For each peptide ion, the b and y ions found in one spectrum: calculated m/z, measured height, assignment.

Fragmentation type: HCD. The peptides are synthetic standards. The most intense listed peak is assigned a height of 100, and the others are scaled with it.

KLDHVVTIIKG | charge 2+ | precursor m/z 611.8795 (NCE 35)
204.134 / 100 y2, 242.186 / 25 b2, 297.174 / 3 b5^2, 317.218 / 18 y3, 346.708 / 7 b6^2,
357.213 / 10 b3, 397.232 / 19 b7^2, 430.302 / 2 y4, 433.777 / 2 y8^2, 453.774 / 9 b8^2,
491.290 / 5 y9^2, 494.272 / 17 b4, 531.350 / 5 y5, 547.832 / 2 y10^2, 593.341 / 34 b5,
630.419 / 6 y6, 692.409 / 21 b6, 729.487 / 3 y7, 866.546 / 4 y8, 906.541 / 57 b8,
981.573 / 7 y9, 1019.625 / 28 b9, 1094.657 / 2 y10

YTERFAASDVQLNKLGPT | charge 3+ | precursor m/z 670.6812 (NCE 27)
120.066 / 5 y1, 217.118 / 67 y2, 265.118 / 12 b2, 274.140 / 26 y3, 315.184 / 2 y6^2,
371.727 / 8 y7^2, 384.687 / 3 b6^2, 387.224 / 11 y4, 420.206 / 9 b7^2, 435.756 / 7 y8^2,
463.722 / 2 b8^2, 485.290 / 5 y9^2, 515.319 / 20 y5, 521.235 / 48 b9^2, 550.262 / 8 b4,
570.770 / 13 b10^2, 629.362 / 90 y6, 634.799 / 9 b11^2, 697.330 / 4 b5, 742.446 / 84 y7,
768.367 / 17 b6, 812.410 / 5 b14^2, 839.405 / 23 b7, 868.952 / 4 b15^2, 870.504 / 31 y8,
897.463 / 5 b16^2, 926.437 / 11 b8, 1041.464 / 100 b9, 1140.532 / 26 b10, 1268.591 / 8 b11

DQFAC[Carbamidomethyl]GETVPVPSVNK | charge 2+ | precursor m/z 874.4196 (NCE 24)
147.113 / 2 y1, 244.093 / 33 b2, 261.156 / 9 y2, 360.224 / 3 y3, 391.161 / 24 b3,
447.256 / 4 y4, 462.198 / 15 b4, 544.309 / 92 y5, 622.229 / 6 b5, 643.377 / 2 y6,
643.824 / 2 y12^2, 679.250 / 3 b6, 679.343 / 1 y13^2, 740.430 / 100 y7, 752.877 / 6 y14^2,
808.293 / 9 b7, 839.499 / 14 y8, 909.341 / 8 b8, 940.546 / 19 y9, 1008.409 / 17 b9,
1069.589 / 6 y10, 1105.462 / 3 b10, 1126.610 / 31 y11, 1204.530 / 7 b11, 1286.641 / 32 y12,
1357.678 / 22 y13, 1388.615 / 1 b13, 1504.746 / 9 y14

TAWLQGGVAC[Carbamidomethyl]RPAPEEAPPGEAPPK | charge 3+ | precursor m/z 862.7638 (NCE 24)
173.092 / 2 b2, 341.218 / 6 y3, 359.171 / 19 b3, 396.716 / 2 y8^2, 412.255 / 2 y4,
472.255 / 7 b4, 600.314 / 4 b5, 609.804 / 4 y12^2, 657.336 / 1 b6, 684.846 / 1 b13^2,
695.372 / 1 y7, 714.357 / 1 b7, 771.899 / 2 y15^2, 792.425 / 5 y8, 813.425 / 1 b8,
851.914 / 4 y16^2, 863.462 / 100 y9, 887.433 / 13 y17^2, 897.933 / 1 b17^2, 936.967 / 4 y18^2,
965.478 / 10 y19^2, 992.505 / 1 y10, 993.989 / 46 y20^2, 994.986 / 14 b19^2, 1058.018 / 32 y21^2,
1114.560 / 17 y22^2, 1207.600 / 2 y23^2, 1218.600 / 2 y12, 1368.684 / 1 b13, 1386.690 / 1 y14,
1794.859 / 1 b17

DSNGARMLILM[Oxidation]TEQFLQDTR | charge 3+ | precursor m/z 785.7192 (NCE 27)
175.119 / 9 y1, 276.167 / 47 y2, 391.194 / 42 y3, 479.742 / 17 b9^2, 519.252 / 56 y4,
536.284 / 15 b10^2, 569.280 / 13 y9^2, 601.269 / 15 b6, 609.802 / 24 b11^2, 632.336 / 53 y5,
642.798 / 13 y10^2, 660.326 / 11 b12^2, 699.340 / 18 y11^2, 732.309 / 11 b7, 779.405 / 82 y6,
845.393 / 39 b8, 862.411 / 23 b15^2, 907.463 / 73 y7, 958.477 / 100 b9, 1036.506 / 29 y8,
1071.562 / 64 b10, 1137.553 / 44 y9, 1218.597 / 19 b11, 1284.589 / 12 y10, 1319.645 / 11 b12,
1397.673 / 9 y11